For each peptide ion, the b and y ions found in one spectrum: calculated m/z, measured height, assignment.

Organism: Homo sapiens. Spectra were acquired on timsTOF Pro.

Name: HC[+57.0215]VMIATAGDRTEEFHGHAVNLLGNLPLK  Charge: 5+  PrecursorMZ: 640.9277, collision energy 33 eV
- 260.197   33.2 (y2)
- 298.097   30.2 (b2)
- 356.667   15.1 (b6++)
- 357.250   62.6 (y3)
- 397.165   38.1 (b3)
- 407.191   19.3 (b7++)
- 470.334   22.6 (y4)
- 528.206   43.0 (b4)
- 528.734   23.8 (b10++)
- 584.377   12.5 (y5)
- 606.784   35.1 (b11++)
- 641.290   23.4 (b5)
- 641.398   100.0 (y6)
- 657.308   21.1 (b12++)
- 673.401   28.3 (y13++)
- 712.327   20.4 (b6)
- 754.482   25.7 (y7)
- 786.351   24.9 (b14++)
- 813.375   14.0 (b7)
- 815.465   14.0 (y15++)
- 867.566   9.4 (y8)
- 944.507   3.8 (y17++)
- 956.925   24.5 (b17++)
- 981.609   9.1 (y9)
- 1060.973   11.7 (b19++)
- 1167.529   3.8 (b21++)

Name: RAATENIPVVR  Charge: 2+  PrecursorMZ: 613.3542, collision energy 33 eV
- 274.187   68.8 (y2)
- 470.309   54.7 (y4)
- 529.273   17.2 (b5)
- 583.393   93.8 (y5)
- 643.316   75.0 (b6)
- 697.436   35.9 (y6)
- 756.400   39.1 (b7)
- 927.526   35.9 (y8)
- 952.521   17.2 (b9)
- 998.563   100.0 (y9)
- 1051.589   56.2 (b10)
- 1069.600   57.8 (y10)

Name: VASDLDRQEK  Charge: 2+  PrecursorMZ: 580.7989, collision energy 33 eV
- 276.155   54.4 (y2)
- 373.172   27.9 (b4)
- 404.214   91.2 (y3)
- 560.315   75.9 (y4)
- 675.342   54.4 (y5)
- 757.384   100.0 (b7)
- 788.426   31.6 (y6)
- 885.442   25.3 (b8)
- 903.453   25.3 (y7)
- 990.485   45.6 (y8)
- 1014.485   12.7 (b9)
- 1061.522   27.9 (y9)

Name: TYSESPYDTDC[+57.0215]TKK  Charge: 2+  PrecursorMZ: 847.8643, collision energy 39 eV
- 265.118   78.2 (b2)
- 275.208   100.0 (y2)
- 481.193   20.0 (b4)
- 536.286   36.4 (y4)
- 568.225   58.2 (b5)
- 651.313   90.9 (y5)
- 752.361   20.0 (y6)
- 867.388   78.2 (y7)
- 1127.504   41.8 (y9)
- 1214.536   80.0 (y10)
- 1430.610   41.8 (y12)

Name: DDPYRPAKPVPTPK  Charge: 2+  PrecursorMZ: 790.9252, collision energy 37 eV
- 442.266   43.8 (y4)
- 541.334   32.9 (y5)
- 638.387   86.3 (y6)
- 647.278   31.5 (b5)
- 943.463   100.0 (b8)
- 1139.584   39.7 (b10)

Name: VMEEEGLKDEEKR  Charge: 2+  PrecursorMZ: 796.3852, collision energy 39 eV
- 231.116   57.3 (b2)
- 303.214   96.0 (y2)
- 360.159   68.0 (b3)
- 432.257   53.3 (y3)
- 561.299   100.0 (y4)
- 618.244   64.0 (b5)
- 675.265   29.3 (b6)
- 676.326   18.7 (y5)
- 804.421   38.7 (y6)
- 916.444   44.0 (b8)
- 917.505   37.3 (y7)
- 974.527   50.7 (y8)
- 1103.569   17.3 (y9)
- 1232.612   36.0 (y10)
- 1289.557   60.0 (b11)
- 1361.654   14.7 (y11)

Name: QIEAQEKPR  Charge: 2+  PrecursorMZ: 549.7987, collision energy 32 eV
- 272.172   33.3 (y2)
- 400.267   100.0 (y3)
- 529.309   29.5 (y4)
- 657.368   14.1 (y5)
- 728.405   53.9 (y6)
- 857.448   68.0 (y7)
- 970.532   30.8 (y8)

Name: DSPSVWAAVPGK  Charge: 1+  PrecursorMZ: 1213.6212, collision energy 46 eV
- 301.187   57.5 (y3)
- 400.255   80.0 (y4)
- 471.293   58.7 (y5)
- 486.219   13.7 (b5)
- 542.330   100.0 (y6)
- 672.299   100.0 (b6)
- 728.409   51.3 (y7)
- 743.336   53.8 (b7)
- 814.373   27.5 (b8)
- 827.477   53.8 (y8)
- 913.441   98.7 (b9)

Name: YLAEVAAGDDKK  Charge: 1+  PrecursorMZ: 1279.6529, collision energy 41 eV
- 277.155   76.5 (b2)
- 477.234   69.1 (b4)
- 505.262   72.1 (y4)
- 562.283   58.8 (y5)
- 633.320   100.0 (y6)
- 647.340   80.9 (b6)
- 704.357   57.4 (y7)
- 718.377   41.2 (b7)
- 775.398   45.6 (b8)
- 803.426   14.7 (y8)
- 890.425   30.9 (b9)
- 932.468   63.2 (y9)
- 1005.452   16.2 (b10)
- 1133.547   55.9 (b11)

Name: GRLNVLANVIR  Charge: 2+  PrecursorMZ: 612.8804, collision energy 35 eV
- 327.214   21.6 (b3)
- 387.271   21.6 (y3)
- 441.257   26.7 (b4)
- 501.314   55.2 (y4)
- 540.325   49.1 (b5)
- 572.352   75.0 (y5)
- 653.409   100.0 (b6)
- 685.436   79.3 (y6)
- 724.446   65.5 (b7)
- 784.504   44.0 (y7)
- 838.489   32.8 (b8)
- 898.547   60.4 (y8)
- 937.558   30.2 (b9)
- 1011.631   40.5 (y9)
- 1050.642   32.8 (b10)

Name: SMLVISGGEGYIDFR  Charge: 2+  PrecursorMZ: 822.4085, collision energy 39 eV
- 332.164   91.1 (b3)
- 431.232   92.5 (b4)
- 437.214   100.0 (y3)
- 631.348   83.6 (b6)
- 745.391   91.1 (b8)
- 770.383   92.5 (y6)
- 956.447   67.2 (y8)
- 1013.469   32.8 (y9)
- 1100.501   86.6 (y10)
- 1213.585   40.3 (y11)